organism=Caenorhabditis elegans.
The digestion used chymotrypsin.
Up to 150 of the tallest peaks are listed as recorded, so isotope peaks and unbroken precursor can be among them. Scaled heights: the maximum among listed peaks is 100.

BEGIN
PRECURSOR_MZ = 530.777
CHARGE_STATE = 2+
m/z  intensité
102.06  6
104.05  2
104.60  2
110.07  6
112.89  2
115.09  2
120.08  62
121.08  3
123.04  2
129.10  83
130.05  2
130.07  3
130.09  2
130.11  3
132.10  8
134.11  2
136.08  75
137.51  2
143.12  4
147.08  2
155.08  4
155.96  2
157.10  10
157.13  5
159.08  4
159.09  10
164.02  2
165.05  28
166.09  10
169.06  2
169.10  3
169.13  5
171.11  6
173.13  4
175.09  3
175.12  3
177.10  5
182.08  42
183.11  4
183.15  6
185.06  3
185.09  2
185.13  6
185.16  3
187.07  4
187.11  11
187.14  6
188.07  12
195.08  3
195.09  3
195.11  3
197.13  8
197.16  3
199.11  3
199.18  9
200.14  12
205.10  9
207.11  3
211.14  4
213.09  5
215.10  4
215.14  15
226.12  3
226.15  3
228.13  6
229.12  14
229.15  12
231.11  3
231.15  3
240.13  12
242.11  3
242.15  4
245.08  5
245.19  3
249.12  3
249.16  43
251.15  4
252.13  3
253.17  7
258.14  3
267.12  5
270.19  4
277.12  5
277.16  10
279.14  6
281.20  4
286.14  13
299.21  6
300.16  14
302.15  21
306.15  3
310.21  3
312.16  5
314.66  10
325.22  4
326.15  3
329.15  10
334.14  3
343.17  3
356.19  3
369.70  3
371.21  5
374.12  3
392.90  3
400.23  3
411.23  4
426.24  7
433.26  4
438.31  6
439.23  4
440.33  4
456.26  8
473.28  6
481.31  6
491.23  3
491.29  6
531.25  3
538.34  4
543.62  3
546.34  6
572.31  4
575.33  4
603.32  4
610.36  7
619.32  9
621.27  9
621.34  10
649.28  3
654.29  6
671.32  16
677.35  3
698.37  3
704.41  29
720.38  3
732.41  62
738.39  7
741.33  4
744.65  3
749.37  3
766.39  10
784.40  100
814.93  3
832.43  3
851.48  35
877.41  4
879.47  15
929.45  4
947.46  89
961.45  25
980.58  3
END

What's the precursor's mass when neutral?
Subtract 1.00728 from the m/z and multiply the result by 2: 1059.539 Da.

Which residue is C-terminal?
Tyrosine, written Y.

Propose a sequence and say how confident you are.
IYIRGEFY
Probability: 99%
Other possibilities: -

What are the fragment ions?
784.40	y6
947.46	y7
136.08	Imm-Y
120.08	Imm-F
732.41	b6
249.16	a2
182.08	y1
851.48	a7
704.41	a6
671.32	y5
879.47	b7
329.15	y2
766.39	y6-H2O
277.16	b2
456.26	internal IRGE
654.29	y5-NH3
102.06	Imm-E
546.34	b4
277.12	internal EF
433.26	internal YIR
187.07	internal GE
159.08	internal GE-CO
929.45	y7-H2O
270.19	internal IR
121.08	Imm-F iso1
334.14	internal GEF
249.12	internal EF-CO
343.17	internal RGE
169.06	internal GE-H2O

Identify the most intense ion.
The peak at m/z 784.40 comes from y6, that is, the last 6 residues (IRGEFY), charge 1+.

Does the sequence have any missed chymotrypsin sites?
The number of missed sites is 2: after Y2 and F7.

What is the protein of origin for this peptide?
NADH dehydrogenase [ubiquinone] flavoprotein 1, mitochondrial (nuo-1, Q17880), residues 167 to 174.